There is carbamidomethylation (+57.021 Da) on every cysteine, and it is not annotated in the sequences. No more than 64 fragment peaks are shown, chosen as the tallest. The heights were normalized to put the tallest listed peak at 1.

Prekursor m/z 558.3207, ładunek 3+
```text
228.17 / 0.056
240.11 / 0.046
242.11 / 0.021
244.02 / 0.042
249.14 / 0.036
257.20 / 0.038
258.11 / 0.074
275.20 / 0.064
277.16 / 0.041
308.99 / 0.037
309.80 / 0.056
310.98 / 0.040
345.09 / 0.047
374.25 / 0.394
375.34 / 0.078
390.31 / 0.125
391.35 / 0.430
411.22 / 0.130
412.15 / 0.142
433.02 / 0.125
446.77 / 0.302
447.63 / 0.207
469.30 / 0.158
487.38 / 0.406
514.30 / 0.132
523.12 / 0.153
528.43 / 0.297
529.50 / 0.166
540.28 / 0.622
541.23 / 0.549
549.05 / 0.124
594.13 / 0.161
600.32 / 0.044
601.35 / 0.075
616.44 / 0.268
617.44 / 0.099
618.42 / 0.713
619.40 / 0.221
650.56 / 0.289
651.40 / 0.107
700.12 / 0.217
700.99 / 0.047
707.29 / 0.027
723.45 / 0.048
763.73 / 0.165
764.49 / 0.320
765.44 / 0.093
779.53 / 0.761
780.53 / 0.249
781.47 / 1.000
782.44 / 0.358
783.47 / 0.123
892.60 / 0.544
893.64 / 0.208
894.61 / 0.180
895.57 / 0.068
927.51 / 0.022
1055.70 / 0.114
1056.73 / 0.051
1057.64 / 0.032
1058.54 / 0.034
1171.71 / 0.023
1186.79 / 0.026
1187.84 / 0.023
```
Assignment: KINLFYLYMLVQK (prob. 99%)
Monoisotopic mass: 1671.9422 Da
Mass error: -1.2 ppm
Explained intensity: 67%
Backbone bonds with an ion: 9 of 12
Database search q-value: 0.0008
Species: Saccharomyces cerevisiae
Residues whose order the peaks leave open: K1-I2, N3-L4, Q12-K13
What each peak is: 781.47 = y(6) | 779.53 = b(6) | 618.42 = y(5) | 892.60 = b(7) | 391.35 = y(6)++ | 487.38 = y(4) | 374.25 = y(3) | 782.44 = y(6) 13C | 446.77 = b(7)++ | 528.43 = b(8)++ | 650.56 = b(10)++ | 616.44 = b(5) | 780.53 = b(6) 13C | 619.40 = y(5) 13C | 700.12 = b(11)++ | 893.64 = b(7) 13C | 594.13 = b(9)++ | 469.30 = b(4) | 390.31 = b(6)++ | 1055.70 = b(8) | 617.44 = b(5) 13C | 375.34 = y(3) 13C | 601.35 = y(5)-NH3 | 258.11 = y(2)-NH3 | 275.20 = y(2) | 309.80 = y(5)++ | 1056.73 = b(8) 13C | 600.32 = y(5)-H2O | 257.20 = y(2)-H2O | 308.99 = b(5)++ | 1186.79 = b(9) | 1187.84 = b(9) 13C | 242.11 = b(2)

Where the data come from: Sampled organism(s): Saccharomyces cerevisiae. Recorded for this sample: material: Snf2-GFP affinity purification; extract: GFP nanobody pull-down, in-gel trypsin digest. Proteins were cut into peptides with trypsin. Run on Orbitrap Fusion. Expect fragment mass errors of up to 0.5 m/z.